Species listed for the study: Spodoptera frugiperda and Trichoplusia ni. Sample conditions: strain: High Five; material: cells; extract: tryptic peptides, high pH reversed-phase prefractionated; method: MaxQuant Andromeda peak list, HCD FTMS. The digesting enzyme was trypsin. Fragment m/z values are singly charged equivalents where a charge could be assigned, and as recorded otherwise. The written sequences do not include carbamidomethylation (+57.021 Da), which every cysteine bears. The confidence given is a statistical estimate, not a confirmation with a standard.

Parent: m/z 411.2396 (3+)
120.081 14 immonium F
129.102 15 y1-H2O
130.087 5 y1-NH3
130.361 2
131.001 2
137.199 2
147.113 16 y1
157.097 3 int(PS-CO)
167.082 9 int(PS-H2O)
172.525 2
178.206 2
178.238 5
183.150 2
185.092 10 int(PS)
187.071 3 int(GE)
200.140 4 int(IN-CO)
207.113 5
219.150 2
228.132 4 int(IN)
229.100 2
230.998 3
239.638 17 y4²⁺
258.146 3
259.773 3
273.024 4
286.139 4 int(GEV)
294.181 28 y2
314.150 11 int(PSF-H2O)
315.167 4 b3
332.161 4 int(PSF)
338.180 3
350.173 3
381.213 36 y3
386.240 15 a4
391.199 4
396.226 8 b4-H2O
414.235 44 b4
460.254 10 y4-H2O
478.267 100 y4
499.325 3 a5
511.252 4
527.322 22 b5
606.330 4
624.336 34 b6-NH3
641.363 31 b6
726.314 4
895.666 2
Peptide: KGEVINIPSFK
Assignment confidence: near certain, 99%
Mods: none; Theoretical neutral mass: 1230.6972 Da; Precursor mass error: -0.2 ppm; Measured neutral mass: 1230.697 Da; Residues whose order the peaks leave open: K1-E3